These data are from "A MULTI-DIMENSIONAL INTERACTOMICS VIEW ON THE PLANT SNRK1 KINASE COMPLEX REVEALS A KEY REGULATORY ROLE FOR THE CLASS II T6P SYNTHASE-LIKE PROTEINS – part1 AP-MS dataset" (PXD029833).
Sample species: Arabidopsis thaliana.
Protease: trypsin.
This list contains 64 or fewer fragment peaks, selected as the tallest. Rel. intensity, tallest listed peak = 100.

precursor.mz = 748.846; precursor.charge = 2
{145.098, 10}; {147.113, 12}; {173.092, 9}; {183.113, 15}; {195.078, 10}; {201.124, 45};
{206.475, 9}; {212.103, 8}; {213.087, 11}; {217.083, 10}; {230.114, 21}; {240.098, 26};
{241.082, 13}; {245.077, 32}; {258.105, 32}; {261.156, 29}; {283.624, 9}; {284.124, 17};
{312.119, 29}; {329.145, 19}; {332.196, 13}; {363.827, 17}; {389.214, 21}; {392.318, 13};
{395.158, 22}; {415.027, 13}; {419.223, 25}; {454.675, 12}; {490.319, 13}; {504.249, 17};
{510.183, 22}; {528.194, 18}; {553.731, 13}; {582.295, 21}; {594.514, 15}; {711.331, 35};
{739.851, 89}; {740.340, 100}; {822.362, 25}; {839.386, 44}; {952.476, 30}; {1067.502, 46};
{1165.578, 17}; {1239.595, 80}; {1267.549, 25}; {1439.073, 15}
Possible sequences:
1) QEATDLQEYSNAK	very strong
Mods: none; Molecular formula: C62H97N17O26; Calculated monoisotopic mass: 1495.6791 Da; Explained intensity: 67%; Observed mass: 1495.677 Da; Order not shown by the fragments: Q1-E2, N11-A12
Annotation:
mz,ion
145.10,int(AT-CO)
147.11,y1
173.09,int(AT)
201.12,y2-NH3
217.08,int(TD)
230.11,a2
240.10,b2-H2O
241.08,b2-NH3
258.11,b2
312.12,b3-NH3
329.15,b3
332.20,y3
419.22,y4
528.19,b5-NH3
582.30,y5
711.33,y6
739.85,prec-H2O(2+)
740.34,prec-NH3(2+)
822.36,y7-NH3
839.39,y7
952.48,y8
1067.50,y9
1239.60,y11